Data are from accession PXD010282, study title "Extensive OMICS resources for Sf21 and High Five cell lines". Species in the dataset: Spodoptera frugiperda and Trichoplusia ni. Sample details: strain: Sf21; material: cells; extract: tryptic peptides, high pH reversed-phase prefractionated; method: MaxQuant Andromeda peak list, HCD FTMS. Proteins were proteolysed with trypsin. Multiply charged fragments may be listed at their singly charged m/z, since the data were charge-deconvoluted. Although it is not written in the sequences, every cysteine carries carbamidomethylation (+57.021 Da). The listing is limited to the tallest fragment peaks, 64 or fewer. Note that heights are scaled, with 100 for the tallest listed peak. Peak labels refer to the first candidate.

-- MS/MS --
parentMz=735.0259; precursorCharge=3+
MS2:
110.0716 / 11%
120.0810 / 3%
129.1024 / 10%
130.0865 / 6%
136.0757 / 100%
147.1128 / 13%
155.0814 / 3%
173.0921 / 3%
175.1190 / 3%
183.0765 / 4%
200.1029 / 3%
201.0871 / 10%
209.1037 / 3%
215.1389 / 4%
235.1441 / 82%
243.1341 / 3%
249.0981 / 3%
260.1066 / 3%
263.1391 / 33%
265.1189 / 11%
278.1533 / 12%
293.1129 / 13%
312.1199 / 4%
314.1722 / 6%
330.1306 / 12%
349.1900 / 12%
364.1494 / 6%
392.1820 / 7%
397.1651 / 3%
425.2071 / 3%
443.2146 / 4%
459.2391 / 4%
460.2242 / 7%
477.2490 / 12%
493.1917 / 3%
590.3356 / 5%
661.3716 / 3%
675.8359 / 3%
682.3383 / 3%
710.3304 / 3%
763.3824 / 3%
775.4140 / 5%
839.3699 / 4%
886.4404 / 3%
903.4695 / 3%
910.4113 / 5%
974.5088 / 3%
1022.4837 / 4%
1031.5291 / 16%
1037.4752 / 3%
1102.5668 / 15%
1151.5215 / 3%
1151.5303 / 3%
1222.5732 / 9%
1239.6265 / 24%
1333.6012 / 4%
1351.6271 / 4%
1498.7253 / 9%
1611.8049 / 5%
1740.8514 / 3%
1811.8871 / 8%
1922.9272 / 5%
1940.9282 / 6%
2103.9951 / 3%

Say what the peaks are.
136.08 Y immonium
235.14 a(2)
263.14 b(2)
1239.63 y(12)
1031.53 y(10)
1102.57 y(11)
147.11 y(1)
293.11 internal YE
349.19 y(3)
477.25 y(4)
278.15 y(2)
330.13 internal EAE
110.07 H immonium
265.12 internal YE-28
129.10 y(1)-18
201.09 internal EA
1498.73 y(14)
1811.89 y(17)
460.22 y(4)-17
392.18 b(3)
1940.93 y(18)
364.15 internal YEA
314.17 internal AEI
130.09 y(1)-17
1922.93 y(18)-18
590.34 y(5)
1611.80 y(15)
775.41 y(7)
312.12 internal EAE-18
183.08 internal EA-18
215.14 internal EI-28
443.21 internal EAEI
459.24 y(4)-18
200.10 internal AQ
209.10 internal HA
661.37 y(6)
493.19 internal YEAE
173.09 internal EA-28
903.47 y(8)
243.13 internal EI
1740.85 y(16)
397.17 internal MQH
260.11 internal MQ
675.84 y(13)-17^2
886.44 y(8)-17
974.51 y(9)
2104.00 y(19)

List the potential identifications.
VYEAEIMQHAGAQNAIQAMK
Estimated confidence: confident, 99%
Alternative assignments: none found